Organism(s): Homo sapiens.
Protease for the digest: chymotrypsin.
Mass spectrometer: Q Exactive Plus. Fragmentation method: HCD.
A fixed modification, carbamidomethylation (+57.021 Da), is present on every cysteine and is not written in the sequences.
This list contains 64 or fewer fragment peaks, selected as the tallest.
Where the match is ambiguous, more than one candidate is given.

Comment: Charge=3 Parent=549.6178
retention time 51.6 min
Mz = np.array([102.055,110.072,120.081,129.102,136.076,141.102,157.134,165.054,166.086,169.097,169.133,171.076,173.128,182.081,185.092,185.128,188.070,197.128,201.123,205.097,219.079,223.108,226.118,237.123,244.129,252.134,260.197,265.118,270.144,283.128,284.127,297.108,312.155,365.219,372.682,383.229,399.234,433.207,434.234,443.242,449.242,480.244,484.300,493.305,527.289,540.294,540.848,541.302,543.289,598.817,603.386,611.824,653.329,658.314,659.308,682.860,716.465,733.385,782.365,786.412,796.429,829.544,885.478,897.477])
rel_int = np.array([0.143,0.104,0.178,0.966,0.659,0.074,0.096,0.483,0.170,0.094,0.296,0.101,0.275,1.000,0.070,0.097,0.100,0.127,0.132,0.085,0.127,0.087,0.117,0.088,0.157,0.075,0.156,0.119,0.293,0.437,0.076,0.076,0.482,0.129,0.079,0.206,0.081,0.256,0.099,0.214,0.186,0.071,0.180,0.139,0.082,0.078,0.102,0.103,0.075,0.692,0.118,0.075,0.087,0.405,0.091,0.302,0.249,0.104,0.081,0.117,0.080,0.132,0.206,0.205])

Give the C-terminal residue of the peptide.
It is tyrosine (Y).

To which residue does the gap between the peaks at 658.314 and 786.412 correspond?
That is a gap of 128.098, so it matches lysine (K) (residue mass 128.095).

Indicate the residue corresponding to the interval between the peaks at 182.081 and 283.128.
With a residue mass of 101.048, threonine (T) matches the gap of 101.047.

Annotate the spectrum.
182.08 -> y1 | 283.13 -> y2 | 399.23 -> b3 | 543.29 -> b5 | 658.31 -> b6 | 786.41 -> b7 | 885.48 -> b8 | 443.24 -> b8++ | 541.30 -> b10++ | 598.82 -> b11++ | 682.86 -> b13++ | 733.39 -> b14++ | 265.12 -> y2-H2O | 433.21 -> y4-H2O | 434.23 -> b8-H2O++ | 252.13 -> int. PAT-H2O | 270.14 -> int. PAT | 312.16 -> int. PVD | 480.24 -> int. PVDPA | 102.06 -> immonium E | 136.08 -> immonium Y

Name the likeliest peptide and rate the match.
RIEGSDKVPVDPATY
How sure: confident